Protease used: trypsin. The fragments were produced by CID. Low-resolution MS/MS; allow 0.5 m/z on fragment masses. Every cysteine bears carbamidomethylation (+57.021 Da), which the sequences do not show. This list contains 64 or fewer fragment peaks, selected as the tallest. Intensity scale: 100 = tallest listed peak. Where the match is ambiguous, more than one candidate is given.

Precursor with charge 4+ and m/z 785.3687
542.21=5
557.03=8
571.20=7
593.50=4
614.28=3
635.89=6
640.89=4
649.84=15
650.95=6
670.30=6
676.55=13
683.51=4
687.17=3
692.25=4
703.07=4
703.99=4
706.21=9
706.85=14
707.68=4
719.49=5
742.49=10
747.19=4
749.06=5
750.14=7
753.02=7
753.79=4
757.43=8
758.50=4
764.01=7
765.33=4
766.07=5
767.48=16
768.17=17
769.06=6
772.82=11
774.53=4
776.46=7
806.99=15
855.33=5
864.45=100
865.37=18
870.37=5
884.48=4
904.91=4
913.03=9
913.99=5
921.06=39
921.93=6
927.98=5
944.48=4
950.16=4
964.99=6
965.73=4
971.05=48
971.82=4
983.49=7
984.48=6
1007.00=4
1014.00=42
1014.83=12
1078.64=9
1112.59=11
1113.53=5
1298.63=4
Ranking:
- VEEALKEALEWLDENQTAEKEDYEEK: firm
Mods: none | Elemental formula: C136H208N32O53 | Precursor error: -3.4 ppm | Intensity explained: 56% | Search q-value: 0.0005 | Order taken from the database: V1-E2, E3-L5, E7-A8, N15-K26
Assigned peaks: 542.21 (b5), 649.84 (b11 2+), 670.30 (b6), 676.55 (y16 3+), 706.85 (b12 2+), 742.49 (y12 2+), 764.01 (b13 2+), 806.99 (y13 2+), 864.45 (y14 2+), 870.37 (b8), 921.06 (y15 2+), 971.05 (y24 3+), 983.49 (b9), 1014.00 (y16 2+ or y25 3+), 1078.64 (y17 2+), 1112.59 (b10), 1113.53 (b10 13C), 1298.63 (b11)